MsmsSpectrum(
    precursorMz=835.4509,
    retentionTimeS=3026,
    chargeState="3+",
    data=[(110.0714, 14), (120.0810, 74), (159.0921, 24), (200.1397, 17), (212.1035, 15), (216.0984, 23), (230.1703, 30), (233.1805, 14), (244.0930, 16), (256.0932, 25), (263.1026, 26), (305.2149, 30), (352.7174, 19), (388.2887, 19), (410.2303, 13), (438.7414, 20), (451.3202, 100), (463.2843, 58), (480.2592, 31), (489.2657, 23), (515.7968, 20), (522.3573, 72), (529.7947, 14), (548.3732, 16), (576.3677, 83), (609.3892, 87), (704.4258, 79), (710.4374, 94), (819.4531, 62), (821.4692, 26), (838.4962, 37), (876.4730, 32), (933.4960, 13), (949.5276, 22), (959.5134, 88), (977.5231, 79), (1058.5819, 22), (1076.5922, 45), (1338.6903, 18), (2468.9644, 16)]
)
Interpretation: (tmtpro)-GTLQDGTVFDTNIQTSAK(tmtpro) (confidence 99%)
PTMs: a TMTpro tag on the N-terminus and a TMTpro tag on K18
Monoisotopic mass: 2503.3415 Da
Cleavages seen: 13 of 17
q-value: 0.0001
Taxon: Homo sapiens
Precursor neutral mass: 2503.331 Da
Peptide ends: one end was not made by the enzyme
Residues the ladder does not order: G1-T2, F9-D10, T11-I13
Annotation:
120.08 Imm-F
216.10 int(TN)
244.09 int(QD)
263.10 int(FD)
305.21 whole tag
451.32 y1
463.28 b2
522.36 y2
548.37 a3
576.37 b3
609.39 y3
704.43 b4
710.44 y4
819.45 b5
821.47 y5-NH3
838.50 y5
876.47 b6
949.53 a7
959.51 b7-H2O
977.52 b7
1058.58 b8-H2O
1076.59 b8
1338.69 b10

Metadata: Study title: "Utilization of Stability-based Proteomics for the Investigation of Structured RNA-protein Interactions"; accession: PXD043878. The sample derives from Homo sapiens. Conditions of this sample: strain: LNCaP; material: nuclear lysate. Protease used: trypsin. Tandem mass spectra were obtained on Orbitrap Exploris 480 by means of HCD fragmentation.